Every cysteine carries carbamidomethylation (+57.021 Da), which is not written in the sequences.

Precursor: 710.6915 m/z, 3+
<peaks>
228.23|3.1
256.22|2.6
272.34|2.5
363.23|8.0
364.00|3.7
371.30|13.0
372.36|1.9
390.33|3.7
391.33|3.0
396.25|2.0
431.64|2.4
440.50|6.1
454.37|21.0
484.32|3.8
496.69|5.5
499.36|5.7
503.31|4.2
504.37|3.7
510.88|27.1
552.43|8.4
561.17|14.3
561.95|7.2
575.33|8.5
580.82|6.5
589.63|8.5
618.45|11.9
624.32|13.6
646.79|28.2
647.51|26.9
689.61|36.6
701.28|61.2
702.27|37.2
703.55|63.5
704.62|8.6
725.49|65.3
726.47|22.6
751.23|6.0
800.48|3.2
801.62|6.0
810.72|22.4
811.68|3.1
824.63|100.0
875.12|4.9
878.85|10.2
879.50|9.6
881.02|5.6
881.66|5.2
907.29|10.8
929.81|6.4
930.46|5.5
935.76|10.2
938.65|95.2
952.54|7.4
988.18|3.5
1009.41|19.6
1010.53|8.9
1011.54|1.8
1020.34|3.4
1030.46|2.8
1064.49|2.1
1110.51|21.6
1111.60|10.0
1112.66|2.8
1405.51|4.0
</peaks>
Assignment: MEIHGMAHITGGGLPENLPR, high
PTMs: none
Elemental formula: C91H148N28O27S2
Calculated mass: 2129.0510 Da
Intensity explained: 46%
Backbone bonds with an ion: 12 of 19
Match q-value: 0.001
Source protein: Phosphoribosylformylglycinamidine cyclo-ligase (purM, B1XNH7)
Neutral mass: 2129.053 Da
Explained peaks: y4 499.36, y6 725.49, y6^2+ 363.23, y9 952.54, y10 1009.41, y11 1110.51, y16^2+ 810.72, y17^2+ 878.85, y18^2+ 935.76, y18^3+ 624.32, b4^2+ 256.22, b8 907.29, b9 1020.34, b9^2+ 510.88, b10^2+ 561.17, b11^2+ 589.63, b12^2+ 618.45, b13^2+ 646.79, b14 1405.51, b14^2+ 703.55, b18^2+ 929.81, b10-H2O^2+ 552.43, b8^2+ or y13^3+ 454.37, y6 isotope 726.47, y10 isotope 1010.53, y11 isotope 1111.60

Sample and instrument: Organisms in this study: Synechococcus sp. and Picosynechococcus sp. PCC 7002. Sample conditions: strain: PCC 7002; material: cells; medium: A+ medium, 37 °C, continuous light; treatment: biotin-phenol 2.5 mM 30 min then H2O2 10 mM 1 min (APEX2 labelling); extract: streptavidin enrichment of biotinylated proteins, on-bead trypsin digest. The protease used was trypsin. The measurements were made on Q Exactive HF-X. The fragment scans are low resolution (about ±0.5 m/z).